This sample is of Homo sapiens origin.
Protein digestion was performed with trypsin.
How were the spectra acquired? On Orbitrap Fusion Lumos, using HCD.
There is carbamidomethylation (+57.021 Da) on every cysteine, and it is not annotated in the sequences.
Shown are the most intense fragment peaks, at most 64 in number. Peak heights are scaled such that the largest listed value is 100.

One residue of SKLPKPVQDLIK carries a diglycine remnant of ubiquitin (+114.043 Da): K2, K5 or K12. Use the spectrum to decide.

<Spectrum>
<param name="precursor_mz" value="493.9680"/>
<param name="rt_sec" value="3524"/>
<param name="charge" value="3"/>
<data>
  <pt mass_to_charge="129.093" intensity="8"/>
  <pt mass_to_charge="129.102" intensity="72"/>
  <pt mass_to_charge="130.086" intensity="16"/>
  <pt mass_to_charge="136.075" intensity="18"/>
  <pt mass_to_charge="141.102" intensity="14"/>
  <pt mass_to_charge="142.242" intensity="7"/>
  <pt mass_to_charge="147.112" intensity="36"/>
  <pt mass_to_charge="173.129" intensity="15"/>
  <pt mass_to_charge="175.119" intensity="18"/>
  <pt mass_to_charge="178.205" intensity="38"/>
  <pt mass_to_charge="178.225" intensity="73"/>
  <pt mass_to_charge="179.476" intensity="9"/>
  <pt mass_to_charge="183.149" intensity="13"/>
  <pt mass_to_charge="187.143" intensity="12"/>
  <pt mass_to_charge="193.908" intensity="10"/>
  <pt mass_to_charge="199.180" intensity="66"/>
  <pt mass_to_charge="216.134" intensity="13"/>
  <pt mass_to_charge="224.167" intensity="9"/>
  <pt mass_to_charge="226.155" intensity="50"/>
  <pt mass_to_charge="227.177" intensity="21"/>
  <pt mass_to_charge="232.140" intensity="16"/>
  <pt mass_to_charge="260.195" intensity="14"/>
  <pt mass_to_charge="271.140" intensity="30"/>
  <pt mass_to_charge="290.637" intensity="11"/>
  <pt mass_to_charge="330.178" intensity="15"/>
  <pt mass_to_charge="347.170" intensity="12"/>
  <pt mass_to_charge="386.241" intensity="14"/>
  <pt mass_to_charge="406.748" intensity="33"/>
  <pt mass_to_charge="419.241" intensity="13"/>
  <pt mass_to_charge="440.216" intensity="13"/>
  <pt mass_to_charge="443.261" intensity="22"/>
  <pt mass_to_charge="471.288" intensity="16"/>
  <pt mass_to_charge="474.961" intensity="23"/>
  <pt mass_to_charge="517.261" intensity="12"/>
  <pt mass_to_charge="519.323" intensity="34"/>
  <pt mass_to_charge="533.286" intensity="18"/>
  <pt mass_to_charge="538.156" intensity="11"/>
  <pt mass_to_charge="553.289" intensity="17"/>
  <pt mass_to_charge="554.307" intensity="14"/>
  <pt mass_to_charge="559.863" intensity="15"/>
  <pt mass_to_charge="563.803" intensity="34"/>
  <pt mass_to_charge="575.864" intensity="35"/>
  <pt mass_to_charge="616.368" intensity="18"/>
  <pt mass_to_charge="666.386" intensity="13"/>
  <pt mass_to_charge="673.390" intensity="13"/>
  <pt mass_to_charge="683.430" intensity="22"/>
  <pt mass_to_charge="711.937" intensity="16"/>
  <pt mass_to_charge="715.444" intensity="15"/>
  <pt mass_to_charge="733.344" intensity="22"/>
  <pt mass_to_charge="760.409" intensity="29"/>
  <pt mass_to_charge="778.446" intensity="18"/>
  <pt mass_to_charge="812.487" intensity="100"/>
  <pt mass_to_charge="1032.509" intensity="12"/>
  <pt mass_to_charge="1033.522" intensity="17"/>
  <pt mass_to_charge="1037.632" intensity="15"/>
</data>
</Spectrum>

Agreement with b3 at 443.261, y9^2 at 519.323 and y10^2 at 575.864 is found for K2 but not for K5. K2, not K12, is consistent with y1 at 147.112, y10^2 at 575.864 and y7 at 812.487. K2 is the modified position, so the peptide reads SK(gg)LPKPVQDLIK.

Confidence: 0.99
Fragment annotation: 129.102 y1-H2O, 130.086 y1-NH3, 147.112 y1, 187.143 y3^2, 260.195 y2, 330.178 b2, 406.748 y7^2, 440.216 internal PVQD, 443.261 b3, 471.288 y4-NH3, 519.323 y9^2, 554.307 b9^2, 575.864 y10^2, 616.368 y5, 666.386 internal PVQDLI, 715.444 y6, 812.487 y7, 1037.632 y9